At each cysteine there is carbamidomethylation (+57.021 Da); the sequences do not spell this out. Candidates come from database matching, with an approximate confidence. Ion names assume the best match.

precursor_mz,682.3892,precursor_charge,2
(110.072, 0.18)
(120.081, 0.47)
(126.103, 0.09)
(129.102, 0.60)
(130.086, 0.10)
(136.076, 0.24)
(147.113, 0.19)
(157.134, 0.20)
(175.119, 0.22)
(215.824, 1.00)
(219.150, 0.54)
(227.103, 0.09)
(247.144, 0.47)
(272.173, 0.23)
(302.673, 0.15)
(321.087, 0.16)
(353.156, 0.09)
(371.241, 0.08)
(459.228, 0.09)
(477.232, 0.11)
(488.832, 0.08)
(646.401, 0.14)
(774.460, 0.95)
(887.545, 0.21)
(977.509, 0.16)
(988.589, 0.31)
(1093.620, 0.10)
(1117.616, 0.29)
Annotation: 175.12 (y1 +R); 272.17 (y2 +P); 371.24 (y3 +V); 646.40 (y5 +FK); 774.46 (y7 +GA); 887.55 (y8 +I); 988.59 (y9 +T); 1117.62 (y10 +E); 247.14 (b2 +VF); 477.23 (b4 +ET); 459.23 (b4-H2O); 219.15 (a2); 120.08 (imm(F))
Best hit: VFETIGAFKVPR
Confidence in the match: 0.99
PTMs: none | Formula: C65H102N16O16 | Calculated monoisotopic mass: 1362.7660 Da | Mass error: -1.6 ppm | Share of listed intensity explained: 54% | Bond coverage: 8 of 11 | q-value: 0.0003 | Order not fixed by the main ion series: V1-F2, G6-A7, F8-K9

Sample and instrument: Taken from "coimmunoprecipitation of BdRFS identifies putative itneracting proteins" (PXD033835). Sample: Brachypodium distachyon. Proteins were subjected to digestion with trypsin. Instrument used: Q Exactive HF. Fragments with a clear isotope pattern were recalculated as singly charged ions.